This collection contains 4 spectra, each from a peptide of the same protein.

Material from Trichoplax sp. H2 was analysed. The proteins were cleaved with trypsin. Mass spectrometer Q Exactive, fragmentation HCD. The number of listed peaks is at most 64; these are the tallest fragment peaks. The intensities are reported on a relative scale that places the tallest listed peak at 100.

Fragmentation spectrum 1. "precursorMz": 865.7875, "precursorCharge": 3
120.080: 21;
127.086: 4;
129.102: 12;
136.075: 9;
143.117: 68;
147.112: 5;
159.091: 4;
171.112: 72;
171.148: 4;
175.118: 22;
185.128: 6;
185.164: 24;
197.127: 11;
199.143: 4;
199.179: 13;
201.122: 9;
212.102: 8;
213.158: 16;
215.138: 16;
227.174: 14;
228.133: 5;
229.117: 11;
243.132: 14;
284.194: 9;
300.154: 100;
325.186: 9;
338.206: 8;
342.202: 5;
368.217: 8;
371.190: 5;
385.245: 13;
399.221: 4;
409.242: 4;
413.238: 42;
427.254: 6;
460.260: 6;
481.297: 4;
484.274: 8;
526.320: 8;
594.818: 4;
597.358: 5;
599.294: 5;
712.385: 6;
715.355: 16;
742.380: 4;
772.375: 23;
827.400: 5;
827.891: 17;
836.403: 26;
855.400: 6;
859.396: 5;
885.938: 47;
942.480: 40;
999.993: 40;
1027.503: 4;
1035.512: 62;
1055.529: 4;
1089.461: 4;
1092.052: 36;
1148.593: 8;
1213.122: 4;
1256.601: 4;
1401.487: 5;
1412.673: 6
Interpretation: AVEILADIVQNPLLGEAEMERER 0.99
Interpreted peaks: y1+ 175.118 | y3+ 460.260 | y12++ 715.355 | y13++ 772.375 | y14++ 836.403 | y15++ 885.938 | y16++ 942.480 | y17++ 999.993 | y18++ 1035.512 | y19++ 1092.052 | y20++ 1148.593 | y21++ 1213.122 | b2+ 171.112 | b3+ 300.154 | b4+ 413.238 | b5+ 526.320 | b6+ 597.358 | b7+ 712.385 | y9-NH3+ 1089.461 | y12-NH3+ 1412.673 | y14-H2O++ 827.400 | y14-NH3++ 827.891 | a2+ 143.117 | a4+ 385.245 | int(LA) 185.128 | int(IV-CO) 185.164 | int(IL-CO) 199.179 | int(VE-CO) 201.122 | int(NP) 212.102 | int(IV) 213.158 | int(EI-CO) 215.138 | int(IL) 227.174 | int(VQ) 228.133 | int(VE) 229.117 | int(EI) 243.132 | int(LLG) 284.194 | int(NPL) 325.186 | int(VEI) 342.202 | int(LGEA) 371.190 | int(ADIV) 399.221 | int(EILA) 427.254

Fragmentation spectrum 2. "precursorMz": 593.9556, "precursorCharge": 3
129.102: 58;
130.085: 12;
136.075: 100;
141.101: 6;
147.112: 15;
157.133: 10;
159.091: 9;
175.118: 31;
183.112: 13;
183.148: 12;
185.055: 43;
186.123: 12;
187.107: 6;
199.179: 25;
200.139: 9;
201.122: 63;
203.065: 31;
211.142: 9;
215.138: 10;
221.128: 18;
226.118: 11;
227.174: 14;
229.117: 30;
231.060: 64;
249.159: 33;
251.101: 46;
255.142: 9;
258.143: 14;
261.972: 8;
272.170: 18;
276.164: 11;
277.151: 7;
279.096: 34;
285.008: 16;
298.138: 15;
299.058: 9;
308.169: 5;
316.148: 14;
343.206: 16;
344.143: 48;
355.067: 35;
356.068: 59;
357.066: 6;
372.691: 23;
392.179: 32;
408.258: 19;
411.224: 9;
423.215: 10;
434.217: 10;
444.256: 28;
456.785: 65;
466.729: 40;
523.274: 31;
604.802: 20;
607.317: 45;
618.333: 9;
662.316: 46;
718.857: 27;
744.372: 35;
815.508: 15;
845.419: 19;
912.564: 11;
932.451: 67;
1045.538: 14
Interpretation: DDLLDYISTHYTAPR 0.99
Interpreted peaks: y1+ 175.118 | y2+ 272.170 | y3+ 343.206 | y4+ 444.256 | y5+ 607.317 | y6+ 744.372 | y6++ 372.691 | y7+ 845.419 | y7++ 423.215 | y8+ 932.451 | y8++ 466.729 | y9+ 1045.538 | y9++ 523.274 | y10++ 604.802 | y11++ 662.316 | y12++ 718.857 | b2+ 231.060 | b3+ 344.143 | y2-NH3+ 255.142 | a2+ 203.065 | a3+ 316.148 | int(IS-H2O) 183.112 | int(LL-CO) 199.179 | int(IS) 201.122 | int(LL) 227.174 | int(DL) 229.117 | int(YI-CO) 249.159 | int(DY-CO) 251.101 | int(YI) 277.151 | int(DY) 279.096 | int(LDY) 392.179 | immonium Y 136.075

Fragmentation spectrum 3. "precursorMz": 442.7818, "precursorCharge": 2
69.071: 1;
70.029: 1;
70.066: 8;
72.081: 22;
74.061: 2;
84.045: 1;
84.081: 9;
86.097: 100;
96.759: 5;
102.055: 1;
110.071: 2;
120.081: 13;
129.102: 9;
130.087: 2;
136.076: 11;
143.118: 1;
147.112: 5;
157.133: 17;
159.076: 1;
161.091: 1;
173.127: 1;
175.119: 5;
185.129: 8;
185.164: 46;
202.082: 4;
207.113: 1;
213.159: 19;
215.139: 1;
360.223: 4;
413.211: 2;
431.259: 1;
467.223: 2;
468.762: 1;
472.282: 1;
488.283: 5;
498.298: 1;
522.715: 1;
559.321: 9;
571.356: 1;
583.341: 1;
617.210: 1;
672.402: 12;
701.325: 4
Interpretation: IVLAGAGGVK 0.99
Interpreted peaks: y1+ 147.112 | y4+ 360.223 | y5+ 431.259 | y6+ 488.283 | y7+ 559.321 | y8+ 672.402 | b2+ 213.159 | y1-H2O+ 129.102 | y1-NH3+ 130.087 | a2+ 185.164 | int(LA-CO) 157.133 | int(LA) 185.129 | immonium V 72.081 | immonium K-NH3 84.081 | immonium L/I 86.097

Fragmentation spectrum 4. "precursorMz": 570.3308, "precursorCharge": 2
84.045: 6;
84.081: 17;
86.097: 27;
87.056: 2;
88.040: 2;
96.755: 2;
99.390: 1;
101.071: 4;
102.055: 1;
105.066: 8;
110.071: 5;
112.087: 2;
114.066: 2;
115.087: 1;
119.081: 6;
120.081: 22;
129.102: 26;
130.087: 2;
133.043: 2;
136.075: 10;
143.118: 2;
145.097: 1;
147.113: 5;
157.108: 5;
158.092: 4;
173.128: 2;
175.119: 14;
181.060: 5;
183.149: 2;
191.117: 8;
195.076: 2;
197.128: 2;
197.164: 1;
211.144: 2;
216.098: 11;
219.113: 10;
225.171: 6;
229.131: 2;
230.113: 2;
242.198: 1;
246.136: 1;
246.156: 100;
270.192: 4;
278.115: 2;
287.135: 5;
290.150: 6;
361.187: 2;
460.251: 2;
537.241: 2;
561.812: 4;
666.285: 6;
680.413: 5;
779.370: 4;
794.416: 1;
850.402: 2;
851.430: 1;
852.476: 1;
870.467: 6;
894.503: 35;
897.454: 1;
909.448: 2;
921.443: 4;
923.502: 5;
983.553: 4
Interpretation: RIPLAEVDAR 0.99
Interpreted peaks: y1+ 175.119 | y2+ 246.156 | y3+ 361.187 | y4+ 460.251 | y8+ 870.467 | y9+ 983.553 | b2+ 270.192 | b6+ 680.413 | b8+ 894.503 | y1-H2O+ 157.108 | y1-NH3+ 158.092 | y2-NH3+ 229.131 | a2+ 242.198 | p-NH3++ 561.812 | int(IP-CO) 183.149 | int(IP) 211.144 | immonium E-H2O 84.045 | immonium L/I 86.097 | immonium D 88.040 | immonium E 102.055 | immonium R-NH3 112.087

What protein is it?
Mitochondrial-processing peptidase subunit beta (TRIADDRAFT_63547, B3RIC4, Trichoplax adhaerens).

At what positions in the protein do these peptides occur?
AVEILADIVQNPLLGEAEMERER (138-160), DDLLDYISTHYTAPR (209-223), IVLAGAGGVK (224-233), RIPLAEVDAR (416-425).

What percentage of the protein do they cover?
Together they cover 58 out of 473 residues (12%).